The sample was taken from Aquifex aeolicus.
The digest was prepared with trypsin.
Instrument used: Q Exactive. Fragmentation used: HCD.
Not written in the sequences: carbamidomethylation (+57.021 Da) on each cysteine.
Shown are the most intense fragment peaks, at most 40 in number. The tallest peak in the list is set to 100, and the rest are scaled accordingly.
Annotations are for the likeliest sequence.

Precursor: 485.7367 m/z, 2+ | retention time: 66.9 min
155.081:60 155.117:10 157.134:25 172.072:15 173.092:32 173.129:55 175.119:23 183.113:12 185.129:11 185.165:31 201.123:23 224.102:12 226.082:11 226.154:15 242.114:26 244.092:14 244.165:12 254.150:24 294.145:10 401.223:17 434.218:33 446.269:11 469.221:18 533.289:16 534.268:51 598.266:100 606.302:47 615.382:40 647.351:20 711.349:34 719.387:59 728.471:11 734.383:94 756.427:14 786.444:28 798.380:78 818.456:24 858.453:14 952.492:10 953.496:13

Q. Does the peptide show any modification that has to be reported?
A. Yep: oxidation on M6.

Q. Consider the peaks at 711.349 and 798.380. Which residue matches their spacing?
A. The separation is 87.031, consistent with serine (S) at residue mass 87.032.

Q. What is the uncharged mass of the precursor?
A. 969.459 Da; that is (m/z − 1.00728) times 2.

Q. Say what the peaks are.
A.
175.12,y1
469.22,y3
598.27,y4
711.35,y5
798.38,y6
173.09,b2
534.27,y4-CH4SO
647.35,y5-CH4SO
734.38,y6-CH4SO
155.08,b2-H2O
242.11,b3-H2O

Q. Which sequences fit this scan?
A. {"ATSIEM(+15.99)FR": "almost certain, 99%"}

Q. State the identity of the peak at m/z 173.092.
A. Peak m/z 173.092 -> b2: the first 2 residues (AT), charge 1+.